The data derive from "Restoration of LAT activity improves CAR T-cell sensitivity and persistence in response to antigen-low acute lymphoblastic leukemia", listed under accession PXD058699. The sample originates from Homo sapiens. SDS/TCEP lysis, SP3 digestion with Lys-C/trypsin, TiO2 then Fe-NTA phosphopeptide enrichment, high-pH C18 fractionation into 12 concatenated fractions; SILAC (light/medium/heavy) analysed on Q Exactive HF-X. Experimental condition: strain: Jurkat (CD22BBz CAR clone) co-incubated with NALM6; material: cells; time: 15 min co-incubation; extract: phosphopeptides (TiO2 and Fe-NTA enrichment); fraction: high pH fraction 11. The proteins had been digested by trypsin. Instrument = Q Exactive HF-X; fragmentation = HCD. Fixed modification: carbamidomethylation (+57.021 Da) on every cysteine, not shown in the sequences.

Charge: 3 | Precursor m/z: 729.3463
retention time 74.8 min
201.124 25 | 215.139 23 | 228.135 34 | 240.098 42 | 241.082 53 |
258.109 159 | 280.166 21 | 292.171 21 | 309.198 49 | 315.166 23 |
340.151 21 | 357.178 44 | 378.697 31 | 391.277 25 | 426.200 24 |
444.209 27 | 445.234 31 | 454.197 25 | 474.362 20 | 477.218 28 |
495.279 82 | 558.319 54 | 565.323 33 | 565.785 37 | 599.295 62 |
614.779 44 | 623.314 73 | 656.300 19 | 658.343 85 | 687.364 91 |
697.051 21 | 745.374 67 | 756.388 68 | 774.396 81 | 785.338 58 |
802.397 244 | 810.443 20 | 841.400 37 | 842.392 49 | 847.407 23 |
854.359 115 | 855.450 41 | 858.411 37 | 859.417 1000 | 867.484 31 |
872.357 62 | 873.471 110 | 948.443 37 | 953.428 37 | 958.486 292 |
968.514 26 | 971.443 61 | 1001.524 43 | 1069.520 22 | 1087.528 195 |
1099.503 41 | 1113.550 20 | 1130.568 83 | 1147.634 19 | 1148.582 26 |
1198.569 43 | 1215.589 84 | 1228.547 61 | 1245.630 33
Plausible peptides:
* K[Label:2H(4)]S[Phospho]QDLESVQEVGGSYWQR[Label:13C(6)]: 0.99
Elemental formula: C84[13C]6H135[2H]4N26O35P
Mass error: +3.9 ppm
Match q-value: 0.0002
Species: Homo sapiens
Observed mass: 2185.017 Da
Order not shown by the fragments: K1-L5, S7-V8, Q17-R18
Assignments: 228.14 is int. VQ, 240.10 is int. QE-H2O, 258.11 is int. QE, 292.17 is y2-NH3, 309.20 is y2, 315.17 is int. SVQ, 357.18 is int. QDL, 444.21 is int. ESVQ, 445.23 is b4-H3PO4, 477.22 is b8-H2O^2, 495.28 is y3, 558.32 is b5-H3PO4, 565.79 is b10-H3PO4^2, 599.30 is y10-H2O^2, 614.78 is b10^2, 656.30 is b5, 658.34 is y4, 687.36 is b6-H3PO4, 745.37 is y5, 774.40 is b7-H3PO4, 785.34 is b6, 802.40 is y6, 841.40 is y7-H2O, 842.39 is y7-NH3, 854.36 is b7-H2O, 859.42 is y7, 873.47 is b8-H3PO4, 953.43 is b8-H2O, 958.49 is y8, 971.44 is b8, 1001.52 is b9-H3PO4, 1069.52 is y9-H2O, 1087.53 is y9, 1099.50 is b9, 1130.57 is b10-H3PO4, 1198.57 is y10-NH3, 1215.59 is y10, 1228.55 is b10